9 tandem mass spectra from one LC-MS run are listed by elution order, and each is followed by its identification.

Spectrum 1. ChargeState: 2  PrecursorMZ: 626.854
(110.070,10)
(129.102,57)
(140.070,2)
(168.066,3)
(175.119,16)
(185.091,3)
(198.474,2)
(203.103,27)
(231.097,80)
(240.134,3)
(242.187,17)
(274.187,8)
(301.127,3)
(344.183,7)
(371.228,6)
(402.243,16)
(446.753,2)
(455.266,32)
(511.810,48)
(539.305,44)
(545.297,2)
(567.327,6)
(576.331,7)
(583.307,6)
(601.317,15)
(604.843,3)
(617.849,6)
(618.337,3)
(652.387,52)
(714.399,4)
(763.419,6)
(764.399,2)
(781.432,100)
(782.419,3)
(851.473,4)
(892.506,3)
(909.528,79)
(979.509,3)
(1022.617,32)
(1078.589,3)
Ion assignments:
110.070: imm H
175.119: y1
203.103: a2
231.097: b2
242.187: int IK
274.187: y2
344.183: b3
371.228: int EIK
402.243: y3
446.753: y7-NH3++
455.266: y7++
511.810: y8++
539.305: y4
567.327: y9-H2O++
576.331: y9++
583.307: b5-H2O
601.317: b5
617.849: precursor-H2O++
618.337: precursor-NH3++
652.387: y5
714.399: b6
763.419: y6-H2O
764.399: y6-NH3
781.432: y6
851.473: b7
892.506: y7-NH3
909.528: y7
979.509: b8
1022.617: y8
1078.589: b9
Candidate peptides:
1. TEIKELHQVR (0.99)
Mods: none
Protein: DUF292-domain-containing protein (SMACR_01828, A0A8S9A2Z4)
Species: Sordaria macrospora
Residues whose order the peaks leave open: none

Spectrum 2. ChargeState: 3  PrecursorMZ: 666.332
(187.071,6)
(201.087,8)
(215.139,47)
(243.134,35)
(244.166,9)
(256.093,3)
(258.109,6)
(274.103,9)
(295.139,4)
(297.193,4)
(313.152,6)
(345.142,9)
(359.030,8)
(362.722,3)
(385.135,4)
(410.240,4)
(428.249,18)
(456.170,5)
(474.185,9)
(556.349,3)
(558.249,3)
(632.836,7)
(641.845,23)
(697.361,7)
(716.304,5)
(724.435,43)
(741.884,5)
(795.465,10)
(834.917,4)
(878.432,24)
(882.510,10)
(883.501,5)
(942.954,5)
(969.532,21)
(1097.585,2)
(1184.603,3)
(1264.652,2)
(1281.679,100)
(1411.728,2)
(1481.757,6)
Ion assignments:
187.071: int GE
201.087: int EA
215.139: a2
243.134: b2
244.166: y2
256.093: int ESG-H2O
258.109: int GEA
274.103: int ESG
295.139: int PSQ-H2O
297.193: int PAK
313.152: int PSQ
345.142: int SGEA
362.722: y7++
410.240: y4-H2O
428.249: y4
556.349: y5
558.249: int PSQSSA
632.836: y13-NH3++
697.361: y14-NH3++
716.304: b7
724.435: y7
795.465: y8
882.510: y9
969.532: y10
1097.585: y11
1264.652: y13-NH3
1281.679: y13
1481.757: y15
Candidate peptides:
1. IESGEAEPSQSSAPAKPSPK (0.99)
Mods: none
Protein: Transcriptional regulator (SMACR_06033, A0A8S8ZFV7)
Species: Sordaria macrospora
Residues whose order the peaks leave open: I1-E2, S3-E5, A6-E7, P8-S9, P14-A15, P17-S18, P19-K20

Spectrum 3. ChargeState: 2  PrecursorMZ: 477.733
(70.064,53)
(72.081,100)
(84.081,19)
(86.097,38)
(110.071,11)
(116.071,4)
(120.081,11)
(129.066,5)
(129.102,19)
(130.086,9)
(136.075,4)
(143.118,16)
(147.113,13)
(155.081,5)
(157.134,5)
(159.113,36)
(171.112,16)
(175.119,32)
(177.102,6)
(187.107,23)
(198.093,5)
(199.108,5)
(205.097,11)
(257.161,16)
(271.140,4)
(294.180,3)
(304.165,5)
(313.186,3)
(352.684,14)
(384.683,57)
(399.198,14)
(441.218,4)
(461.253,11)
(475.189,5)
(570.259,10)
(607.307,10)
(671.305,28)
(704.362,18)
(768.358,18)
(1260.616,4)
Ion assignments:
70.064: imm P
72.081: imm V
84.081: imm K-NH3
120.081: imm F
129.102: y1-H2O
130.086: y1-NH3
147.113: y1
159.113: a2
171.112: int PT-CO
187.107: b2
199.108: int PT
294.180: y2
352.684: y6-CH4SO++
384.683: y6++
441.218: y3
570.259: y4
607.307: y5-CH4SO
671.305: y5
704.362: y6-CH4SO
768.358: y6
Candidate peptides:
1. VSPTEM[Oxidation]FK (0.99)
Mods: oxidation on M6
Protein: cysteine--tRNA ligase (SMACR_03362, A0A8S8ZV43)
Species: Sordaria macrospora
Residues whose order the peaks leave open: V1-S2

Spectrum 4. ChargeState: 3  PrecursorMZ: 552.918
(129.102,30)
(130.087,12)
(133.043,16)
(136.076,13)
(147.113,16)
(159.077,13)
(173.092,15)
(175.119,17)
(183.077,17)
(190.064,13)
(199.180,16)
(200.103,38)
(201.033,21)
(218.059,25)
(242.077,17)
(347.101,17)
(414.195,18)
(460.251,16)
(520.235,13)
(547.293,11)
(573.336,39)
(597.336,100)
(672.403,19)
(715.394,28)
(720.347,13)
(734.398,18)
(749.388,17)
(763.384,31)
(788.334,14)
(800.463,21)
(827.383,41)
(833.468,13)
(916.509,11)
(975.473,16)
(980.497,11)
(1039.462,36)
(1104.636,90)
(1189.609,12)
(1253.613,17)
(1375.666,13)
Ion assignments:
175.119: y1
183.077: b2-NH3
200.103: b2
414.195: y7++
520.235: y9++
763.384: y7-CH4SO
827.383: y7
1039.462: y9
Candidate peptides:
1. AQLSAM[Oxidation]PDPEM[Oxidation]AHAR (0.90)
Mods: oxidation on M6 and oxidation on M11
Protein: Phosphoribulokinase/uridine kinase domain-containing protein (SMACR_05577, A0A8S8ZCX4)
Species: Sordaria macrospora
Residues whose order the peaks leave open: A1-Q2, L3-M6, P7-D8, P9-A14

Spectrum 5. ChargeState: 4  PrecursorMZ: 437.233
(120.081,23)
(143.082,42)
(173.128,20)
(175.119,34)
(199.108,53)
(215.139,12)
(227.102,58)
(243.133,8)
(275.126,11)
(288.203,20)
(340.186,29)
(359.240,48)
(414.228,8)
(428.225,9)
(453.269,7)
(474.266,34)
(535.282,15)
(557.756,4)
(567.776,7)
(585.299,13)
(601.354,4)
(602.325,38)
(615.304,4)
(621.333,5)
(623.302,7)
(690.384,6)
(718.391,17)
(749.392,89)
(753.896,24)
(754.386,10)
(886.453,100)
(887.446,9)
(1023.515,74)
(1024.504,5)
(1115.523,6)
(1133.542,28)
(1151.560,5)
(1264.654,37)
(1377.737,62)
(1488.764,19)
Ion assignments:
120.081: imm F
143.082: b2
175.119: y1
199.108: int PE-CO
215.139: int EL-CO
227.102: int PE
243.133: int EL
275.126: int HH
288.203: y2
340.186: int PEL
359.240: y3
453.269: int PELL
474.266: y4
535.282: y13+++
567.776: y9-NH3++
585.299: y5-NH3
602.325: y5
718.391: int PELLQH
749.392: y6
753.896: y12++
886.453: y7
1023.515: y8
1151.560: y9
1264.654: y10
1377.737: y11
1488.764: y12-H2O
Candidate peptides:
1. AAPELLQHHFQDALR (0.99)
Mods: none
Protein: HTH La-type RNA-binding domain-containing protein (SMACR_04297, A0A8S9A0Q2)
Species: Sordaria macrospora
Residues whose order the peaks leave open: none

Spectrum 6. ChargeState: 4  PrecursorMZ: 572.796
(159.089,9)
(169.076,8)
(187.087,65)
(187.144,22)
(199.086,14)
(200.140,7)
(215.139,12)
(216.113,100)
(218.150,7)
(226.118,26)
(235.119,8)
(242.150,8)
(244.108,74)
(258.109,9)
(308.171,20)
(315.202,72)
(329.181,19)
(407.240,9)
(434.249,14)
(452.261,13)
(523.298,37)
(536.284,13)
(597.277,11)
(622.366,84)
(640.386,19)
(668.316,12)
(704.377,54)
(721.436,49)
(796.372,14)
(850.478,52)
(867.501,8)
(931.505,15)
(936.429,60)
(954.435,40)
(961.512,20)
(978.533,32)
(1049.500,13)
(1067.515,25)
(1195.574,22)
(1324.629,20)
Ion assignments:
159.089: imm W
187.144: int TL-CO
200.140: y2-H2O
215.139: int TL
216.113: a2
218.150: y2
226.118: int PQ
235.119: int HP
242.150: int LQ
244.108: b2
258.109: int QE
308.171: int VAH
315.202: y3
407.240: int VVAH
434.249: y4-H2O
452.261: y4
523.298: y5
597.277: int PQFSH
622.366: y6
668.316: int PQFSHA
721.436: y7
850.478: y8
961.512: y9-NH3
978.533: y9
Candidate peptides:
1. GWPQFSHAQGTLQEVVAHPAK (0.90)
Mods: none
Protein: Enoyl reductase (ER) domain-containing protein (SMACR_06812, A0A8S8ZI93)
Species: Sordaria macrospora
Residues whose order the peaks leave open: G1-W2, P3-L12, A20-K21

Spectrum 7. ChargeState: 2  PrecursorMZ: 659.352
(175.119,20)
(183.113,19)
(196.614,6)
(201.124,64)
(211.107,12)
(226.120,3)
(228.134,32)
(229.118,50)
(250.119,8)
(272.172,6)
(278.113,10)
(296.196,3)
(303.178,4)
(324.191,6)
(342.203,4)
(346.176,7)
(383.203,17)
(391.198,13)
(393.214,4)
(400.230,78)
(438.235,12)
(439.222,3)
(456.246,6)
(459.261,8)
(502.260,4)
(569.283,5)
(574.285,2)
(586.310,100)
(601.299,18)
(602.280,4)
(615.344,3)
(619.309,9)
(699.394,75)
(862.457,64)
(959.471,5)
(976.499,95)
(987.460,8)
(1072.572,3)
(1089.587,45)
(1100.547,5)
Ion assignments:
175.119: y1
201.124: a2
211.107: b2-H2O
226.120: int PQ
228.134: int IN
229.118: b2
250.119: int NY-CO
278.113: int NY
303.178: y2
324.191: b3-H2O
342.203: b3
383.203: y3-NH3
391.198: int INY
400.230: y3
438.235: b4-H2O
439.222: b4-NH3
456.246: b4
569.283: y4-NH3
586.310: y4
601.299: b5-H2O
602.280: b5-NH3
619.309: b5
699.394: y5
862.457: y6
959.471: y7-NH3
976.499: y7
1089.587: y8
Candidate peptides:
1. EVINYIWPQR (0.99)
Mods: none
Protein: Uncharacterized protein (SMACR_01469, A0A8S8ZTA1)
Species: Sordaria macrospora
Residues whose order the peaks leave open: E1-V2

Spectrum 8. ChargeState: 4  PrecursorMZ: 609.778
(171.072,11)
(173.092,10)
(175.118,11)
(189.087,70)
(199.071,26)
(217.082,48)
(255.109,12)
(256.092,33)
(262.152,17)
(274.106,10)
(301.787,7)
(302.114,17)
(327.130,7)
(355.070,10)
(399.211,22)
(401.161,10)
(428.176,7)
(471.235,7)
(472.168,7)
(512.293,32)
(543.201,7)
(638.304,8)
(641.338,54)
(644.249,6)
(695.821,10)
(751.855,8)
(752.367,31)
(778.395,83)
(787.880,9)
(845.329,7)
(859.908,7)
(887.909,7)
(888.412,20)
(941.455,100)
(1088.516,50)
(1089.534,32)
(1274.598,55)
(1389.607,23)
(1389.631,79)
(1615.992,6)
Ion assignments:
173.092: int AT
175.118: y1
189.087: a2
199.071: b2-H2O
217.082: b2
256.092: b3-H2O
262.152: y2
274.106: b3
302.114: int DW
399.211: y3
471.235: y7++
472.168: b5-H2O
512.293: y4
543.201: b6-H2O
641.338: y5
644.249: b7-H2O
751.855: y11++
778.395: y6
845.329: b10-H2O
887.909: y15++
941.455: y7
1088.516: y8
1274.598: y9
1389.631: y10
Candidate peptides:
1. DTGSEATGGSAIDWFYHELHSR (0.99)
Mods: none
Protein: Inactive metallocarboxypeptidase ECM14 (SMACR_07026, A0A8S8ZTP8)
Species: Sordaria macrospora
Residues whose order the peaks leave open: D1-T2, S4-T7, G8-A11

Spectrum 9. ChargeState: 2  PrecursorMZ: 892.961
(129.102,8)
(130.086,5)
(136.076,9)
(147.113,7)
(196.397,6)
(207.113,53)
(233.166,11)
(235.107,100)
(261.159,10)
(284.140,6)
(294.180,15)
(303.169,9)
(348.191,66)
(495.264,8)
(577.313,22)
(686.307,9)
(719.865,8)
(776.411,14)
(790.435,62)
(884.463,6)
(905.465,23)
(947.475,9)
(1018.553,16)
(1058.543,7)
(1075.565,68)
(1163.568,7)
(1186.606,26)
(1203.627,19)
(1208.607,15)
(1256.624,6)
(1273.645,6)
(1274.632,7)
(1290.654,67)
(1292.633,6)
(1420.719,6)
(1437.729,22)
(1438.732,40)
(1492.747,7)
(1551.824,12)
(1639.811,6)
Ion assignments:
129.102: y1-H2O
130.086: y1-NH3
147.113: y1
207.113: a2
233.166: int FL-CO
235.107: b2
261.159: int FL
284.140: int PW
294.180: y2
348.191: b3
495.264: b4
577.313: y4
790.435: y6
905.465: y7
1018.553: y8
1058.543: y9-NH3
1075.565: y9
1186.606: y10-NH3
1203.627: y10
1208.607: b11
1273.645: y11-NH3
1290.654: y11
1437.729: y12
Candidate peptides:
1. SFLFSQGLDGRPWFK (0.99)
Mods: none
Protein: Uncharacterized protein (SMACR_02840, A0A8S8ZV32)
Species: Sordaria macrospora
Residues whose order the peaks leave open: S1-F2, G10-R11, P12-W13

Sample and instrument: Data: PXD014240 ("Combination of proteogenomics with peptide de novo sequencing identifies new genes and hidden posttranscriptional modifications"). The analysed material came from Sordaria macrospora. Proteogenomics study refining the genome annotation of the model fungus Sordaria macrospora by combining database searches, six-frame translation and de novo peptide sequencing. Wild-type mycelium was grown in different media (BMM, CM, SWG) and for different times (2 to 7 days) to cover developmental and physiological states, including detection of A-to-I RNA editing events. The peptides come from proteins digested with trypsin.